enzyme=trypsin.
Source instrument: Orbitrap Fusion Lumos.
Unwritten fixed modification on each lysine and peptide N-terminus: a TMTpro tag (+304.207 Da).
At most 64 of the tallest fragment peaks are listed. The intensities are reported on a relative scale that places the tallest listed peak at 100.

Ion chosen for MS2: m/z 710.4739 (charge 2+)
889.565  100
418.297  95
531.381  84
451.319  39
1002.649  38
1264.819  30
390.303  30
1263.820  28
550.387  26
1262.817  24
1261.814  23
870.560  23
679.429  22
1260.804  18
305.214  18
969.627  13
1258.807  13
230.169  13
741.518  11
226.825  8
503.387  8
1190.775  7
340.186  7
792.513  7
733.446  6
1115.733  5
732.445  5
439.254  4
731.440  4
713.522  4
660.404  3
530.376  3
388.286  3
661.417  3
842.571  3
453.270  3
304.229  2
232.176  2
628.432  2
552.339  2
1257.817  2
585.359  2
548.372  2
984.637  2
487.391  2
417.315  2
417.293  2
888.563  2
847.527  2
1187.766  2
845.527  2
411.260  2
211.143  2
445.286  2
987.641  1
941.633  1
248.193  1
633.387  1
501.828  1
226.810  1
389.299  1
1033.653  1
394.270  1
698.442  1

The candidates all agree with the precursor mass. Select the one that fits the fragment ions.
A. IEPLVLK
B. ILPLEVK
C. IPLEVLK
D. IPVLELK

Choice B (ILPLEVK).

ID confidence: very strong, 98%
Marked peaks:
y5 889.565
b1 418.297
b2 531.381
y1 451.319
y6 1002.649
a1 390.303
y2 550.387
b5 870.560
y3 679.429
intact tag 305.214
b6 969.627
b4 741.518
a2 503.387
internal PLE 340.186
y4 792.513
internal PLEV 439.254
a4 713.522
y3-18 661.417
a5 842.571
internal LPLE 453.270
b3 628.432
y6-18 984.637
internal LP 211.143
y5^2 445.286
a6 941.633
y6^2 501.828